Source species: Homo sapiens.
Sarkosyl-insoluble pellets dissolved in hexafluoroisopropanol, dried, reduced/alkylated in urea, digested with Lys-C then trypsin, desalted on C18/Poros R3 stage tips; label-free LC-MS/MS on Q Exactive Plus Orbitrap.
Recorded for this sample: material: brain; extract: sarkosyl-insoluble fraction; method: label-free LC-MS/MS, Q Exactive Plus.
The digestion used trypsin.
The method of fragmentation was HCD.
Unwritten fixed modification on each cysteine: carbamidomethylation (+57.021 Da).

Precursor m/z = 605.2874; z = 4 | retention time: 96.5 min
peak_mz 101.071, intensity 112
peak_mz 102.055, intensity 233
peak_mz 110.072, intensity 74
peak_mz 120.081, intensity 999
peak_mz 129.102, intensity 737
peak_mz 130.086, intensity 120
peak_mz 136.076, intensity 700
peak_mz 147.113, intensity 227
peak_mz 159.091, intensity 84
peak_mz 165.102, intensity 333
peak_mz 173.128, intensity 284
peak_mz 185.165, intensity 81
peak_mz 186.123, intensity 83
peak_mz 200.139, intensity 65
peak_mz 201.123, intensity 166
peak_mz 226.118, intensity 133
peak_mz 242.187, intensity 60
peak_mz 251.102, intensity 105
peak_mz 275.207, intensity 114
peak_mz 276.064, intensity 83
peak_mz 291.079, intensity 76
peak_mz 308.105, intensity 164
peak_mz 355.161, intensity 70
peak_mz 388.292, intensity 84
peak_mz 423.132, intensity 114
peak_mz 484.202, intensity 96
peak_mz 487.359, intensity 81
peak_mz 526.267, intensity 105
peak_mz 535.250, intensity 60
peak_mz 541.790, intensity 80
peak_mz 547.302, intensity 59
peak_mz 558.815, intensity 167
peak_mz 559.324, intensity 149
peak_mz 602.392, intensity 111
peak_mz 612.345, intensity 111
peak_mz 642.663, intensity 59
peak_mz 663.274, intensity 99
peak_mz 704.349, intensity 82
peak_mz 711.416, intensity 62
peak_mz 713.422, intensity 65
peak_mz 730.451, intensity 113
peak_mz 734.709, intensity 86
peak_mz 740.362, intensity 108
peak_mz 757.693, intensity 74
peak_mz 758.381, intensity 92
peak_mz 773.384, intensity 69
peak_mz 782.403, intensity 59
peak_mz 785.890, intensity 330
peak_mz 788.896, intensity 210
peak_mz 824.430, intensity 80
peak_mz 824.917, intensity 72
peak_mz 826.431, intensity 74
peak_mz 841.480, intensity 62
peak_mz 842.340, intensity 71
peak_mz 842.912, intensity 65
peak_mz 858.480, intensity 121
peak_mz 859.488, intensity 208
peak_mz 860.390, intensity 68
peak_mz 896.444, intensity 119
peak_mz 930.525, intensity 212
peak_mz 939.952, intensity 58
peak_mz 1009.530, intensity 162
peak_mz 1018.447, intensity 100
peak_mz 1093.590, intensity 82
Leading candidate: FCDYGKAPGAEEYAQ(deam)QDVLKK (probable); else FCDYGKAPGAEEYAQQ(deam)DVLKK (outside chance)
Positional isomers that this scan does not fully resolve.
Modified residues: deamidation on Q15; Molecular formula: C107H160N26O36S; Precursor mass error: -0.2 ppm; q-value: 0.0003; Source protein: 2',3'-cyclic-nucleotide 3'-phosphodiesterase (CNP, P09543); Species: Homo sapiens
Fragment ions, assuming the first: 101.071 = Imm-Q, 102.055 = Imm-E, 120.081 = Imm-F, 129.102 = y1-H2O, 130.086 = y1-NH3, 136.076 = Imm-Y, 147.113 = y1, 186.123 = internal GK, 200.139 = internal KA, 226.118 = internal APG, 242.187 = internal LK, 275.207 = y2, 276.064 = internal CD, 308.105 = b2, 355.161 = internal PGAE, 388.292 = y3, 423.132 = b3, 484.202 = internal PGAEE, 487.359 = y4, 526.267 = y14 3+, 547.302 = y9 2+, 602.392 = y5, 663.274 = b12 2+, 704.349 = y19 3+, 713.422 = y6-NH3, 730.451 = y6, 740.362 = y13 2+, 757.693 = y20 3+, 788.896 = y14 2+, 841.480 = y7-H2O, 842.340 = b7, 859.488 = y7, 930.525 = y8, 1093.590 = y9